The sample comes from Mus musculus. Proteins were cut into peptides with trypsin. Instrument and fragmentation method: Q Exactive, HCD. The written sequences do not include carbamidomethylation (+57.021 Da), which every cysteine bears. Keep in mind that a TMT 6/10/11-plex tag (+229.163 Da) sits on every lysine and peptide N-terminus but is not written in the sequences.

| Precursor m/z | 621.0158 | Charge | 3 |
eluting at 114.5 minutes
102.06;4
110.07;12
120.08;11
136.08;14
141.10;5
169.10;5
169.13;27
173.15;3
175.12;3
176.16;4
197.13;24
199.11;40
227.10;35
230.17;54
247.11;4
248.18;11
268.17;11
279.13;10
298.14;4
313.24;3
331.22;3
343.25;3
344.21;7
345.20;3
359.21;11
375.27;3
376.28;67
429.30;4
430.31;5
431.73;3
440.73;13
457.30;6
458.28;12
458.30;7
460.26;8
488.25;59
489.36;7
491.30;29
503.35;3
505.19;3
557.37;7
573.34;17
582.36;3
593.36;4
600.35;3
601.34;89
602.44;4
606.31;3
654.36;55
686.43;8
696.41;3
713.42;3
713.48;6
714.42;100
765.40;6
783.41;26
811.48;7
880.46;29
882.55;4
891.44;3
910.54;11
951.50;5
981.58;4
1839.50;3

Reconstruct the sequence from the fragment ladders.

From precursor m/z 621.0158 and charge 3+, the neutral mass comes to 1860.026 Da.

y ions: C-terminus first, starting mass water plus a proton (19.018):
y1 376.28: +357.26 = K(+229.16)
y2 491.30: +115.02 = D
y3 654.36: +163.06 = Y
y4 783.41: +129.05 = E
y5 880.46: +97.05 = P
y6 951.50: +71.04 = A
Spacing between the final y ion and MH+: 909.53 = unidentified residues

Stepping through the b ions from the N-terminus, beginning from a proton (1.007):
b1 359.21: +358.20 = E with the terminal +229.16
b2 488.25: +129.04 = E
b3 601.34: +113.09 = L/I
b4 714.42: +113.08 = L/I
b5 811.48: +97.06 = P
b6 910.54: +99.06 = V
b7 981.58: +71.04 = A

Spectrum assigned to EEIIPVAPEYDK (calc. 1860.029 Da). The mass differences alone cannot distinguish L from I.

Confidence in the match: 0.99
Fragment matches: 102.06 [immonium E]; 136.08 [immonium Y]; 141.10 [int AP-28]; 169.10 [int AP]; 169.13 [int PV-28]; 197.13 [int PV]; 199.11 [int PE-28]; 227.10 [int PE]; 230.17 [tag ion]; 268.17 [int PVA]; 298.14 [int APE]; 331.22 [a1]; 359.21 [b1]; 376.28 [y1]; 431.73 [y5-18(2+)]; 440.73 [y5(2+)]; 460.26 [a2]; 488.25 [b2]; 491.30 [y2]; 505.19 [int PEYD]; 573.34 [a3]; 601.34 [b3]; 654.36 [y3]; 686.43 [a4]; 696.41 [b4-18]; 714.42 [b4]; 765.40 [y4-18]; 783.41 [y4]; 811.48 [b5]; 880.46 [y5]; 882.55 [a6]; 910.54 [b6]; 951.50 [y6]; 981.58 [b7]